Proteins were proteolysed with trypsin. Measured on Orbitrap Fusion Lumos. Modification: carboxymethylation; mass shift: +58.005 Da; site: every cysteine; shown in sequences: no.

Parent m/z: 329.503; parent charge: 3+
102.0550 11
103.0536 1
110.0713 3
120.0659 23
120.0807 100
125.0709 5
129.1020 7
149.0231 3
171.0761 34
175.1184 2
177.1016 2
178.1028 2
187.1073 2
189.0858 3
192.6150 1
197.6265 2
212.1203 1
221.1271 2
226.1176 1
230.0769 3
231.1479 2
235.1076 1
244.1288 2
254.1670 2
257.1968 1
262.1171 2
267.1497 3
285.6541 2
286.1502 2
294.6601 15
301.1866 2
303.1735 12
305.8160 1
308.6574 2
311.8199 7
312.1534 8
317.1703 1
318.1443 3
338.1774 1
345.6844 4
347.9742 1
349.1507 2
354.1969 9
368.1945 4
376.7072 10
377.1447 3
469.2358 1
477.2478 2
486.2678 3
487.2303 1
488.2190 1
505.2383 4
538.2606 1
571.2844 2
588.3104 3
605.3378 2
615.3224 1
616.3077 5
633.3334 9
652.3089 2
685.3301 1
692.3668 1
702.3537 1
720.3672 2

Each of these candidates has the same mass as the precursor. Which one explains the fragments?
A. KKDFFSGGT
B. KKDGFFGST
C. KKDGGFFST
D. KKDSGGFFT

Option C. Totals of matched b and y ions: 3 for A, 3 for B, 6 for C and 4 for D.

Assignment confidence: 95%
Annotation: 120.0659 y1+; 257.1968 b2+; 129.1020 b2++; 486.2678 b5+; 633.3334 b6+; 317.1703 b6++; 102.0550 y1-H2O+; 189.0858 y2-H2O+; 178.1028 b3-NH3++; 469.2358 b5-NH3+; 615.3224 b6-H2O+; 616.3077 b6-NH3+; 308.6574 b6-NH3++; 605.3378 a6+; 230.0769 internal-DGG; 235.1076 internal-FS; 244.1288 internal-KD; 262.1171 internal-GGF; 377.1447 internal-DGGF; 120.0807 imm. F